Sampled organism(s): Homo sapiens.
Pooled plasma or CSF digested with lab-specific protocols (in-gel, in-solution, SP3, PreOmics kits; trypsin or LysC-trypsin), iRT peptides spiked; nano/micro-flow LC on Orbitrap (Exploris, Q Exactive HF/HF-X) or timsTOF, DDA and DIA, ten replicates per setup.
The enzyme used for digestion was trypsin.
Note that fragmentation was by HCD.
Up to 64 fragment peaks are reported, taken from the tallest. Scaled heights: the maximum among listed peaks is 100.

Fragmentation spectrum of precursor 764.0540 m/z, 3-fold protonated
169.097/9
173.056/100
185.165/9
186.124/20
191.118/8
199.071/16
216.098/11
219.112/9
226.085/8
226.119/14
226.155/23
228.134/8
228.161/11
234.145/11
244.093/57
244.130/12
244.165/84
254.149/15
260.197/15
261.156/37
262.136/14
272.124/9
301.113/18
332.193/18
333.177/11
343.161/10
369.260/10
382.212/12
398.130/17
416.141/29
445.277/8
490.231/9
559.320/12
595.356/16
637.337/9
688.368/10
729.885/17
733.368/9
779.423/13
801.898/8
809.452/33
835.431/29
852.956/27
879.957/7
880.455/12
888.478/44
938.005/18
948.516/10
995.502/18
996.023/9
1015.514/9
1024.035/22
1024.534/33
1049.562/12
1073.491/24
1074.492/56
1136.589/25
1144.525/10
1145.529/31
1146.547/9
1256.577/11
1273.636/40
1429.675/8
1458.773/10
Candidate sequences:
#1 DGAGDVAFVK[Carbamidomethyl]HSTIFENLANK - 90%
Modified residues: carbamidomethylation on K10
Molecular formula: C101H156N28O33
Precursor error: +0.5 ppm
Intensity explained: 54%
Cleavages seen: 18 of 20
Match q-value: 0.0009
From protein: Serotransferrin (TF, P02787)
Protein positions: 216-236
Residues the ladder does not order: D1-G2, N20-K21
Peak labels:
173.056 b2
244.093 b3
888.478 y15++
261.156 y2
1024.534 y18++ isotope
835.431 y7
416.141 b5
852.956 y14++
1136.589 y10
1024.035 y18++
332.193 y3
938.005 y16++
301.113 b4
398.130 b5-H2O
729.885 y12++
779.423 y13++
880.455 y15-NH3++ isotope
244.130 y2-NH3
559.320 y5
1049.562 y9
216.098 a3
688.368 y6
1458.773 y12
343.161 internal-AGDV
948.516 y8
272.124 internal-GDV
637.337 y11++
219.112 internal-AF
191.118 internal-AF-CO
228.134 internal-NL
445.277 y4
226.085 b3-H2O
801.898 b15++
879.957 y15-NH3++